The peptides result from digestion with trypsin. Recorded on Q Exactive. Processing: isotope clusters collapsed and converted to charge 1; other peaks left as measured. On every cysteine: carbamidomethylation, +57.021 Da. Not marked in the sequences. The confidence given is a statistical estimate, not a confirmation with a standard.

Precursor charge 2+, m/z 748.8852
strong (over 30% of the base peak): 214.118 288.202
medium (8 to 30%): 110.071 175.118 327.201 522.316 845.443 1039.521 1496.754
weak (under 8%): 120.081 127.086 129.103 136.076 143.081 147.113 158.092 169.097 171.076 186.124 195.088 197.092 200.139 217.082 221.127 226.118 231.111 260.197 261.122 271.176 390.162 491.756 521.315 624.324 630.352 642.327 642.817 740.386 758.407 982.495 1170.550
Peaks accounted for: 175.12: y1+ +R | 288.20: y2+ +I | 630.35: y6+ | 758.41: y7+ +Q | 845.44: y8+ +S | 982.50: y9+ +H | 491.76: y9++ | 1039.52: y10+ +G | 1170.55: y11+ +M | 642.33: y12++ +L | 214.12: b2+ +VN | 327.20: b3+ +L | 158.09: y1-NH3+ | 271.18: y2-NH3+ | 197.09: b2-NH3+ | 186.12: a2+ | 1496.75: precursor+ | 195.09: int(GH) | 110.07: imm(H)
Likeliest peptide: VNLMGHSQGGIDIR (prob. 99%)
Chemical formula: C62H105N21O20S; Calculated mass: 1495.7565 Da; Precursor error: -0.5 ppm; Share of listed intensity explained: 76%; Measured neutral mass: 1495.756 Da; Order taken from the database: V1-N2, G9-D12